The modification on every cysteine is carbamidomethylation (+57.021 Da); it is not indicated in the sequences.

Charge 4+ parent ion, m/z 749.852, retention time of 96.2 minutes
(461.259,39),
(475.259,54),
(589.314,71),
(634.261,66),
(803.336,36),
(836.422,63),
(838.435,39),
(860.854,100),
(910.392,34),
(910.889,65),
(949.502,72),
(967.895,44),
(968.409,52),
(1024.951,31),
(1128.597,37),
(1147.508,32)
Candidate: VKLDHDGAILDVDEDDVEKANAPSCDR (90%)
Mods: only the fixed ones
Chemical formula: C123H198N36O49S
Explained intensity: 76%
Bonds covered: 8 of 26
From protein: Unconventional myosin-XVIIIa (MYO18A, Q92614)
Order taken from the database: V1-A8, E14-V17, E18-A22, P23-R27
Matched peaks:
- y15++, 860.854
- b9, 949.502
- b11++, 589.314
- y5, 634.261
- y16++ isotope, 910.889
- b8, 836.422
- b9++, 475.259
- y17++, 967.895
- y14++, 803.336
- y16++, 910.392
- y10, 1147.508

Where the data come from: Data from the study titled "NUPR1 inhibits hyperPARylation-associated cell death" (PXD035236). Species: Homo sapiens. Recorded for this sample: strain: MiaPaCa-2; material: cell lysate immunoprecipitate; genotype: GFP-NUPR1 overexpression; treatment: control (complete DMEM); time: 24 h; extract: anti-GFP immunoprecipitation (GFP-Trap). Cleaved with trypsin. How were the spectra acquired? On Q Exactive Plus, using HCD.